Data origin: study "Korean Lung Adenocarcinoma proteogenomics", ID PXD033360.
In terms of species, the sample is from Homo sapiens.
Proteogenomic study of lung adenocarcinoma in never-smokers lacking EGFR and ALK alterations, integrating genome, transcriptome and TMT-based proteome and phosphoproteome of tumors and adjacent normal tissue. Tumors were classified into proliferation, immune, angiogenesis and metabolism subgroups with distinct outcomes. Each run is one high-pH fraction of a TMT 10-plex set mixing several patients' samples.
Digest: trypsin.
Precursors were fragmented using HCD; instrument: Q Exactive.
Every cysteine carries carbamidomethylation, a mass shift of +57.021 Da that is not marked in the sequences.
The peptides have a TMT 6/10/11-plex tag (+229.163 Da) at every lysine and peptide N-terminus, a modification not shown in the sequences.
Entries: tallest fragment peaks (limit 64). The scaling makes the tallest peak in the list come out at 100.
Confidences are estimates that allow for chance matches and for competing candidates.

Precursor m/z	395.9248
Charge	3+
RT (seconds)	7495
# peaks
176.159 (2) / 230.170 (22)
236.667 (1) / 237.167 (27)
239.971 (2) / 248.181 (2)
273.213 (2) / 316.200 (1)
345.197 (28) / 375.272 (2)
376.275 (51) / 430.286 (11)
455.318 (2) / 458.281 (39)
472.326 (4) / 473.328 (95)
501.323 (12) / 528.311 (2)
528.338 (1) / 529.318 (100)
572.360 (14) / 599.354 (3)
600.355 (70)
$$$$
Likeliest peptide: DLAAIPK
Confidence in the match: high, 85%
Other contenders: DLAALPK (very low, 10%)
Mods: only the fixed ones
Elemental formula: C49[13C]8H98N10[15N]2O14
Calculated monoisotopic mass: 1184.7535 Da
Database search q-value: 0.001
Order not shown by the fragments: none
Ions assigned under the best match: 376.28 [y1+], 473.33 [y2+], 237.17 [y2++], 345.20 [b1+], 458.28 [b2+], 529.32 [b3+], 600.36 [b4+], 455.32 [y2-H2O+], 430.29 [a2+], 501.32 [a3+], 572.36 [a4+], 230.17 [whole tag]